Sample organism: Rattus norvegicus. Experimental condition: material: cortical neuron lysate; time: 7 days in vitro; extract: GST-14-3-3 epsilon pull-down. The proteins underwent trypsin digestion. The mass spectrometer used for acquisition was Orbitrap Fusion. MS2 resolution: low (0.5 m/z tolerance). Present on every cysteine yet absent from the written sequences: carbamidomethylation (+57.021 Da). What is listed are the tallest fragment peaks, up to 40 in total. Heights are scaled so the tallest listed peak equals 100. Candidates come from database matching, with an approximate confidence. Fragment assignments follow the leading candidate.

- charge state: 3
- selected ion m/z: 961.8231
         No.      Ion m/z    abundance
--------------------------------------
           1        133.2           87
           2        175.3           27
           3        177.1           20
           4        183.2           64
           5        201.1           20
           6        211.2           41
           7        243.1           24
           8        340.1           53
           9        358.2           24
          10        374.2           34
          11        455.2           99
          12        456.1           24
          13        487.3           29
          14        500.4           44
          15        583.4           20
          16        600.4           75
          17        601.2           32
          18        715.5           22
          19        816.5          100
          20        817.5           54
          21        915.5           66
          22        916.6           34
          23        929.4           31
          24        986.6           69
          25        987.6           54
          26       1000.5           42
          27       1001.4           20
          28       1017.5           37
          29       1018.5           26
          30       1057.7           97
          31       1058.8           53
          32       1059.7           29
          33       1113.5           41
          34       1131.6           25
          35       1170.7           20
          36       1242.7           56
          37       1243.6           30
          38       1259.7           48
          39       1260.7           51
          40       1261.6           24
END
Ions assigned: {"175.3": "y1 +R", "374.2": "y3 +AQ", "487.3": "y4 +L", "600.4": "y5 +I", "715.5": "y6 +D", "816.5": "y7 +T", "915.5": "y8 +V", "986.6": "y9 +A", "1057.7": "y10 +A", "1170.7": "y11 +I", "1017.5": "b9", "1259.7": "b11 +IE", "583.4": "y5-NH3", "929.4": "b8-NH3", "1000.5": "b9-NH3", "358.2": "y6^2 or a4", "601.2": "y5 M+1", "817.5": "y7 M+1", "916.6": "y8 M+1", "987.6": "y9 M+1", "1001.4": "b9-NH3 M+1", "1018.5": "b9 M+1", "1058.8": "y10 M+1"}
Peptide: QGSLYHEMAIEPLEDIAAVTDILAQR
Probability: 0.90
Modifications: none
Monoisotopic mass: 2882.4484 Da
Precursor error: -0.3 ppm
Explained intensity: 58%
Bond coverage: 12 of 25
Measured neutral mass: 2882.447 Da
Residues the ladder does not order: Q1-A9, I10-E11, P12-D15, A24-Q25